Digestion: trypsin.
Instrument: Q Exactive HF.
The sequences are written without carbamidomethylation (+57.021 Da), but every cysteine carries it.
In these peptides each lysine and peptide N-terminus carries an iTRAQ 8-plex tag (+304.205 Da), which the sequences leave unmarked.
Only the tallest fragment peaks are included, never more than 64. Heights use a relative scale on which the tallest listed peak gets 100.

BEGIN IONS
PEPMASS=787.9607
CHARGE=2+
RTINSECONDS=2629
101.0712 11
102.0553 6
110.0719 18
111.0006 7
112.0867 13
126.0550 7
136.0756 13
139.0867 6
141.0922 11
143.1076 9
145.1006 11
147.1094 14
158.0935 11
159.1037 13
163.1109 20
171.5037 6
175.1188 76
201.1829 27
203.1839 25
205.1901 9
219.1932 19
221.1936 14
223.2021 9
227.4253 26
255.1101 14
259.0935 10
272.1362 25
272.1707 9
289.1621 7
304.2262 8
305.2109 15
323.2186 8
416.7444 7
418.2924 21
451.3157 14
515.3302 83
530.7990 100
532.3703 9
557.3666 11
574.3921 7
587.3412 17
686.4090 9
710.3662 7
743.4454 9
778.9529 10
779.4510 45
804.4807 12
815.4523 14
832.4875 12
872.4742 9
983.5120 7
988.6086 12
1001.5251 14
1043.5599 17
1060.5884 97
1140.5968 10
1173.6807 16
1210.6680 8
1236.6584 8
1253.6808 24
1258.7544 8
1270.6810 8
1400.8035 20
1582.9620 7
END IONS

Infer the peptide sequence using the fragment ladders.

Since the precursor at m/z 787.9607 has charge 2+, its neutral mass is 1573.907 Da.

y series read C-terminus first; origin at water plus a proton (19.018):
y1 175.1188: +156.1010 = R
y2 289.1621: +114.0433 = N
y4 515.3302: +226.1681 = possibly L/I + L/I
y6 743.4454: +228.1152 = a gap that may be D + L/I, or E + V (this step gives no order)
y7 872.4742: +129.0288 = E
y8 1001.5251: +129.0509 = E
Delta mass, final y ion to intact peptide (MH+): 573.39 = a gap that may be L/I + R, after taking off the terminal +304.21 (this step gives no order)

b series from the N-terminal end, starting value H+ (1.007):
b1 418.2924: +417.2851 = L/I with the terminal +304.21
b2 574.3921: +156.0997 = R
b4 832.4875: +258.0954 = possibly E + E
b6 1060.5884: +228.1009 = a gap that may be D + L/I, or E + V, or M + P, or N + N (this step gives no order)
b7 1173.6807: +113.0923 = L/I
b9 1400.8035: +227.1228 = a gap that may be A + R, or L/I + N, or Q + V (this step gives no order)
From the last b ion up to MH+ less water: 156.10 = R

The complement of y 289.1621 lies 113.08 from b 1173.6807: L/I

Together the steps give LREE{228.1009}LLNR, with each open stretch written as its mass. Read L as L or I.

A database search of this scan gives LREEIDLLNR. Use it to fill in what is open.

228.1009 = ID (calculated 228.111)
Total: 1573.909 Da calculated, 1573.907 Da from the precursor.

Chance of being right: 0.99
Fragment assignments: [(530.7990, "b6²⁺"), (1060.5884, "b6"), (515.3302, "y4"), (175.1188, "y1"), (779.4510, "precursor-NH3²⁺"), (272.1362, "y2-NH3"), (418.2924, "b1"), (1400.8035, "b9"), (1043.5599, "b6-NH3"), (587.3412, "b7²⁺"), (1173.6807, "b7"), (305.2109, "intact tag"), (815.4523, "b4-NH3"), (1001.5251, "y8"), (112.0867, "Imm-R-NH3"), (832.4875, "b4"), (158.0935, "y1-NH3"), (557.3666, "b2-NH3"), (778.9529, "precursor-H2O²⁺"), (1140.5968, "y9-NH3"), (259.0935, "internal-EE"), (872.4742, "y7"), (743.4454, "y6"), (686.4090, "b3-NH3"), (983.5120, "y8-H2O"), (574.3921, "b2"), (289.1621, "y2"), (102.0553, "Imm-E")]